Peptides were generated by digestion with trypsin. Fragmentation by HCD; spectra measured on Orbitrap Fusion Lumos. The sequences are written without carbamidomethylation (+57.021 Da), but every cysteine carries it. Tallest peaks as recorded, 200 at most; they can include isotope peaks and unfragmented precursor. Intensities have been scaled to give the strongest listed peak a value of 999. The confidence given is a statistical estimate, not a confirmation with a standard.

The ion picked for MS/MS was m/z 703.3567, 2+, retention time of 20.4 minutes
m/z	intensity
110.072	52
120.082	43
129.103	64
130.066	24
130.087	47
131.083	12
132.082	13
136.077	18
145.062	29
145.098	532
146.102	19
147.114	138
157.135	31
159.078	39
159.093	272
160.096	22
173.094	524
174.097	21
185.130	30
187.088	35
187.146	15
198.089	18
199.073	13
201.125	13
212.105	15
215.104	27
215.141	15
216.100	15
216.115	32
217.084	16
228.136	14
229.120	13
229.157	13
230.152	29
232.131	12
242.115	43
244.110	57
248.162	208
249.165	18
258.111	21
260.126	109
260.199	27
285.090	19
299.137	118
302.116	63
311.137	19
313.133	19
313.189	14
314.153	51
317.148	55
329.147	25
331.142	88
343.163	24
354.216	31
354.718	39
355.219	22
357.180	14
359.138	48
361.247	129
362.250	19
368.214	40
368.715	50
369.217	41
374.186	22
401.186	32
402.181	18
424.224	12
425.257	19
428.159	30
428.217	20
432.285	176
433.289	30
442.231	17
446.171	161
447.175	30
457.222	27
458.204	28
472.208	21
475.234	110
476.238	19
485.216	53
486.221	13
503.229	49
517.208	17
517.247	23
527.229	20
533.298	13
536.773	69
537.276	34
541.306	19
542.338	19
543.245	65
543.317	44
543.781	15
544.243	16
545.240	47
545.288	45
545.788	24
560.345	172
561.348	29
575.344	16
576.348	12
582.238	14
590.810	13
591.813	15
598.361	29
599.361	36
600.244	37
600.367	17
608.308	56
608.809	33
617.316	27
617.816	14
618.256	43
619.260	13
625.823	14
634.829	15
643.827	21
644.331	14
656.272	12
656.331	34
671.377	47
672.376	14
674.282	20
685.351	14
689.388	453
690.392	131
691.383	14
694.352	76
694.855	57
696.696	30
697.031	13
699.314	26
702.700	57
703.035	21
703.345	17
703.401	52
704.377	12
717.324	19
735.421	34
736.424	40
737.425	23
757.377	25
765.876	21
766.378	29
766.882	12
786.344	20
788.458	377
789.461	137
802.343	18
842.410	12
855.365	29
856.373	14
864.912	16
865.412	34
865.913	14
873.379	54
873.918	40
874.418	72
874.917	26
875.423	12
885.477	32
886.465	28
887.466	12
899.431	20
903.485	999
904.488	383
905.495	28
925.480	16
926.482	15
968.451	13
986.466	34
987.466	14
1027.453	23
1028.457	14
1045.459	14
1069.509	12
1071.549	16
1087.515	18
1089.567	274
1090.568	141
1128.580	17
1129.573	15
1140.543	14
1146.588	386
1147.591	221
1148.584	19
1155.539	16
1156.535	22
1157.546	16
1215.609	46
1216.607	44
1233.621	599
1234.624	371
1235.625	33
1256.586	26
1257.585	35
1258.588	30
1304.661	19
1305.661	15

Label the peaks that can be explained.
| m/z | ion |
|---|---|
| 147.114 | y(1)+ +K |
| 248.162 | y(2)+ +T |
| 361.247 | y(3)+ +L |
| 432.285 | y(4)+ +A |
| 560.345 | y(5)+ +Q |
| 689.388 | y(6)+ +E |
| 788.458 | y(7)+ +V |
| 903.485 | y(8)+ +D |
| 1089.567 | y(9)+ +W |
| 545.288 | y(9)++ |
| 1146.588 | y(10)+ +G |
| 1233.621 | y(11)+ +S |
| 617.316 | y(11)++ |
| 1304.661 | y(12)+ +A |
| 173.094 | b(2)+ +TA |
| 260.126 | b(3)+ +S |
| 317.148 | b(4)+ +G |
| 503.229 | b(5)+ +W |
| 618.256 | b(6)+ +D |
| 717.324 | b(7)+ +V |
| 1045.459 | b(10)+ +EQA |
| 129.103 | y(1)-H2O+ |
| 130.087 | y(1)-NH3+ |
| 230.152 | y(2)-H2O+ |
| 542.338 | y(5)-H2O+ |
| 543.317 | y(5)-NH3+ |
| 671.377 | y(6)-H2O+ |
| 885.477 | y(8)-H2O+ |
| 886.465 | y(8)-NH3+ |
| 1071.549 | y(9)-H2O+ |
| 536.773 | y(9)-NH3++ |
| 1128.580 | y(10)-H2O+ |
| 1215.609 | y(11)-H2O+ |
| 608.308 | y(11)-H2O++ |
| 643.827 | y(12)-H2O++ |
| 242.115 | b(3)-H2O+ |
| 299.137 | b(4)-H2O+ |
| 485.216 | b(5)-H2O+ |
| 600.244 | b(6)-H2O+ |
| 699.314 | b(7)-H2O+ |
| 1027.453 | b(10)-H2O+ |
| 1140.543 | b(11)-H2O+ |
| 145.098 | a(2)+ |
| 232.131 | a(3)+ |
| 475.234 | a(5)+ |
| 694.352 | parent-H2O++ |
| 131.083 | internal AS-CO |
| 145.062 | internal SG |
| 157.135 | internal AL-CO |
| 159.078 | internal AS |
| 185.130 | internal AL |
| 187.146 | internal LT-CO |
| 198.089 | internal ASG-H2O |
| 201.125 | internal VE-CO |
| 215.104 | internal DV |
| 215.141 | internal LT |
| 216.100 | internal ASG |
| 216.115 | internal GW-CO |
| 229.120 | internal VE |
| 244.110 | internal GW |
| 258.111 | internal EQ |
| 302.116 | internal WD |
| 311.137 | internal EQA-H2O |
| 313.133 | internal SGW-H2O |
| 313.189 | internal QAL |
| 329.147 | internal EQA |
| 331.142 | internal SGW |
| 357.180 | internal VEQ |
| 359.138 | internal GWD |
| 401.186 | internal WDV |
| 402.181 | internal ASGW |
| 428.217 | internal VEQA |
| 442.231 | internal EQAL |
| 446.171 | internal SGWD |
| 458.204 | internal GWDV |
| 472.208 | internal DVEQ |
| 159.093 | Imm-W |
| 146.102 | a(2)+ isotope |
| 160.096 | Imm-W isotope |
| 174.097 | b(2)+ isotope |
| 249.165 | y(2)+ isotope |
| 362.250 | y(3)+ isotope |
| 433.289 | y(4)+ isotope |
| 447.175 | internal SGWD isotope |
| 476.238 | a(5)+ isotope |
| 486.221 | b(5)-H2O+ isotope |
| 537.276 | y(9)-NH3++ isotope |
| 545.788 | y(9)++ isotope |
| 561.348 | y(5)+ isotope |
| 608.809 | y(11)-H2O++ isotope |
| 617.816 | y(11)++ isotope |
| 619.260 | b(6)+ isotope |
| 644.331 | y(12)-H2O++ isotope |
| 672.376 | y(6)-H2O+ isotope |
| 690.392 | y(6)+ isotope |
| 694.855 | parent-H2O++ isotope |
| 789.461 | y(7)+ isotope |
| 887.466 | y(8)-NH3+ isotope |
| 904.488 | y(8)+ isotope |
| 905.495 | y(8)+ 2nd isotope |
| 1028.457 | b(10)-H2O+ isotope |
| 1090.568 | y(9)+ isotope |
| 1147.591 | y(10)+ isotope |
| 1216.607 | y(11)-H2O+ isotope |
| 1234.624 | y(11)+ isotope |
| 1235.625 | y(11)+ 2nd isotope |
| 1305.661 | y(12)+ isotope |

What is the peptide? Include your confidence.
TASGWDVEQALTK (99%)

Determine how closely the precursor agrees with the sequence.
We calculate m/z 703.3515, so the error is +7.3 ppm.

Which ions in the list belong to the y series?
y1, y2, y3, y4, y5, y6, y7, y8, y9, y10, y11 and y12.